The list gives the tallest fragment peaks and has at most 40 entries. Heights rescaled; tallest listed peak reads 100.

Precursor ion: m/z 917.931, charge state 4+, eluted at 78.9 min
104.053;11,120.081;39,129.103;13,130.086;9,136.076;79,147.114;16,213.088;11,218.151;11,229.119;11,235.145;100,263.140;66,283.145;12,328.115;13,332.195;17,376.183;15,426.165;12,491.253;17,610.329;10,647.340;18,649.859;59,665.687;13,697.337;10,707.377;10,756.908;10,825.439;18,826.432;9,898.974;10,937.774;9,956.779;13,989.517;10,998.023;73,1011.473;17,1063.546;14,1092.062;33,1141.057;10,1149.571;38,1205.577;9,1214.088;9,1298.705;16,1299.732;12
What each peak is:
* 235.145 = a2
* 136.076 = Y immonium
* 998.023 = y18(2+)
* 263.140 = b2
* 649.859 = y12(2+)
* 120.081 = F immonium
* 1149.571 = y21(2+)
* 1092.062 = y20(2+)
* 825.439 = y15(2+)
* 647.340 = y6
* 332.195 = y3
* 491.253 = b4
* 1298.705 = y12
* 147.114 = y1
* 1063.546 = y19(2+)
* 665.687 = y18(3+)
* 956.779 = y27(3+)
* 129.103 = y1-H2O
* 328.115 = internal PDD
* 426.165 = internal DFY
* 104.053 = M immonium
* 229.119 = internal LD
* 213.088 = internal PD
* 218.151 = y2
* 898.974 = y16(2+)
* 697.337 = internal PTFHVD
* 1141.057 = y21-NH3(2+)
* 707.377 = y13(2+)
* 756.908 = y14(2+)
* 989.517 = y18-NH3(2+)
* 1205.577 = y22-NH3(2+)
* 1214.088 = y22(2+)
* 937.774 = y26(3+)
* 130.086 = y1-NH3
First choice: YVLDFYGGPDDEN[Deamidated]GMPTFHVDVRPALDSLDNAK [98%]
PTMs: deamidation on N13; Theoretical neutral mass: 3667.6777 Da; Explained intensity: 92%; Protein match: Holocytochrome-c synthase (CYC3, P06182); Neutral mass: 3667.695 Da; Residues the ladder does not order: Y1-V2, L3-D4, F5-Y6, G8-D11, P16-T17, V22-D27, S28-D30

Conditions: The sample material stems from Saccharomyces cerevisiae. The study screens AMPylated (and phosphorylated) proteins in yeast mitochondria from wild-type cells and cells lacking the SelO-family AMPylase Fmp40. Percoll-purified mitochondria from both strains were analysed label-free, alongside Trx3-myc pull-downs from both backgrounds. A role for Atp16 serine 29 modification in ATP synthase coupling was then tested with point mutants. Sample conditions: material: mitochondria; genotype: wild type; method: Orbitrap Exploris 480, DDA positive mode. The proteins were cleaved with trypsin. Ions fragmented via HCD.